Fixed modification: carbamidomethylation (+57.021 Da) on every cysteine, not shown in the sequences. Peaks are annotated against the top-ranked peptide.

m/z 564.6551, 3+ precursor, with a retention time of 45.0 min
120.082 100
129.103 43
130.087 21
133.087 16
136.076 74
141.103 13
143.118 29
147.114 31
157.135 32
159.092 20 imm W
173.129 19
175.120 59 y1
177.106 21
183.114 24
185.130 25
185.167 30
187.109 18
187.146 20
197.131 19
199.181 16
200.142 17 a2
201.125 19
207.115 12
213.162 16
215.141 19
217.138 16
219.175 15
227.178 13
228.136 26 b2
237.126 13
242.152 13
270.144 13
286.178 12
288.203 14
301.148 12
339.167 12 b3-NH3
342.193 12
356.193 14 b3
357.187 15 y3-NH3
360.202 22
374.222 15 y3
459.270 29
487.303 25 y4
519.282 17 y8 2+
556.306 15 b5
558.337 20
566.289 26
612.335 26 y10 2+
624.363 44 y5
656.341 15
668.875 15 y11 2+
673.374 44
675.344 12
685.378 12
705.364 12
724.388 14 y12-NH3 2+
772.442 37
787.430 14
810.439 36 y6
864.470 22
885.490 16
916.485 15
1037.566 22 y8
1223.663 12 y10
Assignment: LNQLSVNLWHLAQR, probability 0.99
Chemical formula: C76H122N24O20
Precursor error: +9.9 ppm
Cleavages seen: 10 of 13
Organism: Homo sapiens
Residues the ladder does not order: L1-N2, N7-L8, A12-Q13

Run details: This one is from Homo sapiens. Pediatric focal segmental glomerulosclerosis patients were compared by steroid response to find proteins and pathways linked to steroid resistance. Formalin-fixed paraffin-embedded renal biopsies from steroid-sensitive and steroid-resistant patients were profiled by label-free LC-MS/MS proteomics. enzyme=trypsin. Instrument: Q Exactive HF, HCD.